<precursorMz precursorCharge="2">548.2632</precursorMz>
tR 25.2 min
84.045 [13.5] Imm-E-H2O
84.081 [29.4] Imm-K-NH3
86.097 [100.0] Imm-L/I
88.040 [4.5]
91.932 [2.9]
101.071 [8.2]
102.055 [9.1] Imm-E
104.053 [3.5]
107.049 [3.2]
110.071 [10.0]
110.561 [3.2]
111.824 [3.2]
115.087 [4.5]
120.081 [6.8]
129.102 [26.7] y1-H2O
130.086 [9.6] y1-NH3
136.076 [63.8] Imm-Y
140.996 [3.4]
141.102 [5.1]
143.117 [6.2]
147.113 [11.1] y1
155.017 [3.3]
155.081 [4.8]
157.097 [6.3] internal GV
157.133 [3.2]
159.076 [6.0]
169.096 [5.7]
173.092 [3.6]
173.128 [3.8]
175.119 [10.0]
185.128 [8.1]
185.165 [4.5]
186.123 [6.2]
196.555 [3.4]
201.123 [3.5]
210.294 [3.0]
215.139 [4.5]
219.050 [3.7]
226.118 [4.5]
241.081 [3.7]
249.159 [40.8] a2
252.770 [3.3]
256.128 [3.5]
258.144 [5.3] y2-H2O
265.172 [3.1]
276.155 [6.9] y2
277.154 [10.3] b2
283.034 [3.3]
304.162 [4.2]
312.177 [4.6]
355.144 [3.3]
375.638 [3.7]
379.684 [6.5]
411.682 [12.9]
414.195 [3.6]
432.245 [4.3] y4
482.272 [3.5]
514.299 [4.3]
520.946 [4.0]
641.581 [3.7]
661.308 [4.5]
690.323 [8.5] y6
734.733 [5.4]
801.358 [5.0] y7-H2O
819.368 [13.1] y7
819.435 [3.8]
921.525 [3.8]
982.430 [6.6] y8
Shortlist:
#1 IYEEEGVEK: 99%
Elemental formula: C48H74N10O19
Theoretical neutral mass: 1094.5132 Da
Intensity explained: 61%
Bonds covered: 6 of 8

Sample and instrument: organism=Sparus aurata. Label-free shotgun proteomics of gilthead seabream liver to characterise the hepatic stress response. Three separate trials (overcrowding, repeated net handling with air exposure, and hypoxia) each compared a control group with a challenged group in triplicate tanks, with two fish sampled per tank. The sample: material: liver; trial: overcrowding; time: 54 days. Digested with trypsin. Mass spectrometer used: Q Exactive.